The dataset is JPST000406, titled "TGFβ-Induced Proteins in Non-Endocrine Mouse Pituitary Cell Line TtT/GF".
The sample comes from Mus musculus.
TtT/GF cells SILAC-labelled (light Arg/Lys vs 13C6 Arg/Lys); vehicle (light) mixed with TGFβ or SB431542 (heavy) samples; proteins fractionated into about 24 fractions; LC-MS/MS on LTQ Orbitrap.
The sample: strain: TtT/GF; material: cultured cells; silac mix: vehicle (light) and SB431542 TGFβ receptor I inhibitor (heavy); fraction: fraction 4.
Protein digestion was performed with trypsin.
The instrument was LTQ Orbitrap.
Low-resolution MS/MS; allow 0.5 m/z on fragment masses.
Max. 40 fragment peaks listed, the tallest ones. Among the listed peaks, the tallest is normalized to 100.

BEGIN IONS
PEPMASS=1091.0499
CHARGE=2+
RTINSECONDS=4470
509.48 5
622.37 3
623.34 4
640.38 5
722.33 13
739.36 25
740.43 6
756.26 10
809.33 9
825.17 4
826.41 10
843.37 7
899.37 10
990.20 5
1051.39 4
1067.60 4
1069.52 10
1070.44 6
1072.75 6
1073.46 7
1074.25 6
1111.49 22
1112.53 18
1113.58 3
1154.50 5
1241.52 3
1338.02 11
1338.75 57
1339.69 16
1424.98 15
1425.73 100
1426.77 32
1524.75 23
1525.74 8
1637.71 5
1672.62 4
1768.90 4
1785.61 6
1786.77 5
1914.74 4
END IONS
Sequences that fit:
1. AMLNNLVSPSSGQMELLENK[Label:13C(6)] (near certain)
Calculated mass: 2180.0913 Da
Precursor mass error: -2.8 ppm
Share of listed intensity explained: 69%
Backbone bonds with an ion: 11 of 19
Protein: Protein HTATIP2 (Htatip2, Q9Z2G9)
Location: 209-228
Protein's organism: Mus musculus
Order not shown by the fragments: A1-M2, L3-N5, G12-E15, N19-K20
Identified fragments: 509.48 = y4+, 622.37 = y5+, 640.38 = b6-NH3+, 739.36 = b7-NH3+, 740.43 = b7-NH3+ iso1, 756.26 = b7+, 826.41 = b8-NH3+, 843.37 = b8+, 990.20 = y18++, 1067.60 = y9+, 1241.52 = y11+, 1338.75 = y12+, 1339.69 = y12+ iso1, 1425.73 = y13+, 1426.77 = y13+ iso1, 1524.75 = y14+, 1525.74 = y14+ iso1, 1637.71 = y15+, 1672.62 = b16+, 1768.90 = b17-NH3+, 1785.61 = b17+, 1786.77 = b17+ iso1, 1914.74 = b18+